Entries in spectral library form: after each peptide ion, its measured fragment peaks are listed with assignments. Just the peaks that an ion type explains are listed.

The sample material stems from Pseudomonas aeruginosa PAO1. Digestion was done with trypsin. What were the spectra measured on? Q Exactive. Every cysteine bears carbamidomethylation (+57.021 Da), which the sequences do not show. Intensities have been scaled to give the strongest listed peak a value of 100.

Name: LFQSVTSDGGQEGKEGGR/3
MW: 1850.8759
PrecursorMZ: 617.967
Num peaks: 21
173.129 7 internal-VT-CO
175.120 25 y(1)
201.124 13 internal-VT
233.165 50 a(2)
261.161 22 b(2)
289.163 10 y(3)
487.740 14 y(10)(2+)
545.249 21 y(11)(2+)
588.767 15 y(12)(2+)
603.330 24 y(6)
639.291 100 y(13)(2+)
688.832 8 y(14)(2+)
689.334 9 y(14)(2+) isotope
732.342 78 y(15)(2+)
787.366 12 y(16)-H2O(2+)
787.868 26 y(16)-NH3(2+)
796.380 10 y(16)(2+)
974.473 13 y(10)
1089.508 11 y(11)
1176.542 12 y(12)
1277.591 23 y(13)
Chance of being right: 0.99

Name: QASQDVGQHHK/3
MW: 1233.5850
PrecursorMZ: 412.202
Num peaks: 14
101.071 19 a(1)
110.071 60 imm(H)
129.103 18 y(1)-H2O
130.086 18 y(1)-NH3
147.112 20 y(1)
200.103 19 b(2)
266.159 19 y(2)-H2O
269.122 19 b(3)-H2O
284.171 20 y(2)
331.121 19 internal-SQD
353.192 70 y(6)(2+)
466.226 21 y(8)-NH3(2+)
512.210 100 b(5)-H2O
606.310 79 y(5)
Chance of being right: 0.99

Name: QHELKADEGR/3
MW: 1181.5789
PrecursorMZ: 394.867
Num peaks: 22
84.045 20 imm(E-H2O)
84.081 48 imm(K-NH3)
86.097 100 imm(L/I)
88.040 16 imm(D)
101.071 15 a(1)
110.071 25 imm(H)
112.087 12 imm(R-NH3)
158.092 9 y(1)-NH3
175.119 58 y(1)
232.140 27 y(2)
248.114 26 b(2)-H2O
249.098 42 b(2)-NH3
338.177 18 y(6)(2+)
352.182 12 y(9)(3+)
361.183 39 y(3)
377.161 16 b(3)-H2O
378.140 25 b(3)-NH3
388.864 27 parent-H2O(3+)
389.194 70 parent-NH3(3+)
476.210 53 y(4)
490.242 14 b(4)-H2O
547.243 55 y(5)
Chance of being right: 0.99

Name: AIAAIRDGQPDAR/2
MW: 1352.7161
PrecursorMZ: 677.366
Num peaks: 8
175.119 19 y(1)
185.129 6 b(2)
246.156 100 y(2)
596.395 6 b(6)
643.320 26 y(6)
711.413 48 b(7)
896.495 7 b(9)
1108.572 88 b(11)
Chance of being right: 0.99